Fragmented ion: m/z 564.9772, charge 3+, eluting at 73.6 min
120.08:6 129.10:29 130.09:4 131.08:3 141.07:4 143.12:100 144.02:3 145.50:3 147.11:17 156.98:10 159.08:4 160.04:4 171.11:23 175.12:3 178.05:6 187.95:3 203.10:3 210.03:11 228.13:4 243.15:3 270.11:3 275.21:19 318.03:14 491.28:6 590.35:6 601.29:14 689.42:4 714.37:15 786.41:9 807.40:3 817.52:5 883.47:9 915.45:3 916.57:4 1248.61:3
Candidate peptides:
1. AVGTEDGFVKVVTDKK (confidence 0.99)
Elemental formula: C75H125N19O25; Monoisotopic mass: 1691.9094 Da; Explained intensity: 66%; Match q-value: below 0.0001; Source protein: Dihydrolipoyl dehydrogenase (LtaPh_3235200, A0A640KRD1)
Fragment matches:
120.08 6 immonium F
129.10 29 y1-H2O
130.09 4 y1-NH3
131.08 3 int GT-CO
141.07 4 int GT-H2O
143.12 100 a2
144.02 3 ?
145.50 3 ?
147.11 17 y1
156.98 10 ?
159.08 4 int GT
160.04 4 ?
171.11 23 b2
175.12 3 ?
178.05 6 ?
187.95 3 ?
203.10 3 ?
210.03 11 ?
228.13 4 b3
243.15 3 ?
270.11 3 ?
275.21 19 y2
318.03 14 ?
491.28 6 y4
590.35 6 y5
601.29 14 ?
689.42 4 y6
714.37 15 ?
786.41 9 ?
807.40 3 ?
817.52 5 y7
883.47 9 ?
915.45 3 ?
916.57 4 y8
1248.61 3 ?

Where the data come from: Organisms in this study: Leishmania tarentolae and Trypanosoma cruzi cruzi. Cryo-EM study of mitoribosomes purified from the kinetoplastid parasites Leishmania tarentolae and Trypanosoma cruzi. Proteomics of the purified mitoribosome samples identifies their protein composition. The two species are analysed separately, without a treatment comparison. The digest was prepared with trypsin. Spectrometer: Q Exactive.